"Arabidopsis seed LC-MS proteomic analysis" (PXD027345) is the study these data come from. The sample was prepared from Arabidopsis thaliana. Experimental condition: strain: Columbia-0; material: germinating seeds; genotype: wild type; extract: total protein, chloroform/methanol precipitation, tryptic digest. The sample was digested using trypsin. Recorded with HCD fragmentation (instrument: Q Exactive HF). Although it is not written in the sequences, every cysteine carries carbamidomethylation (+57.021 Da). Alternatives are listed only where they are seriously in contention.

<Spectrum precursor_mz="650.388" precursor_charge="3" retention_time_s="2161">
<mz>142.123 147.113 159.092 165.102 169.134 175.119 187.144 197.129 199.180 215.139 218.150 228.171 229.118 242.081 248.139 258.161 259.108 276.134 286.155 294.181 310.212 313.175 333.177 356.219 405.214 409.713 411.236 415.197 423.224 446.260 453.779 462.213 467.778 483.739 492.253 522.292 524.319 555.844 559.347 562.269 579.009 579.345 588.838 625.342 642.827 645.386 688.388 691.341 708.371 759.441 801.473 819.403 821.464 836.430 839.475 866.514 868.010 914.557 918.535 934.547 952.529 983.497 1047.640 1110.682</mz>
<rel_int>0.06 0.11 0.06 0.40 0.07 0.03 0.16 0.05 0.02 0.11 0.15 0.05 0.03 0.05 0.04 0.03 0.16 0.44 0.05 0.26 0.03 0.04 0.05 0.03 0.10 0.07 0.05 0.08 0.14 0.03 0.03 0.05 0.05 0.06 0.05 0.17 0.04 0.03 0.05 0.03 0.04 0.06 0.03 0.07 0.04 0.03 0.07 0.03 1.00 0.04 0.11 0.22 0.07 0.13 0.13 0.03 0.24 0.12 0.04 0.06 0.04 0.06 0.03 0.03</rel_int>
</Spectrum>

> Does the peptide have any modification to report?
None.

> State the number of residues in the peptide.
The peptide has 18 residues.

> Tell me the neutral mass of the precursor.
Using (m/z − 1.00728) × 3, the mass is 1948.142 Da.

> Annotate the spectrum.
y1 +K 147.113 | y2 +A 218.150 | y3 +D 333.177 | y4 +I 446.260 | y5 +L 559.347 | y6 +E 688.388 | y7 +I 801.473 | y8 +L 914.557 | y10 +PV 1110.682 | y10(2+) 555.844 | y16(2+) 868.010 | y16(3+) 579.009 | y17(2+) +T 918.535 | b2 +IT 215.139 | b8 839.475 | b2-18 197.129 | b3-18 294.181 | b8-18 821.464 | b8-18(2+) 411.236 | a2 187.144 | int. PVL 310.212 | int. LIE 356.219 | int. PARDGK 625.342 | y16(3+) M+1 579.345

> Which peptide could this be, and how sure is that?
ITPARDGKPVLIELIDAK 99%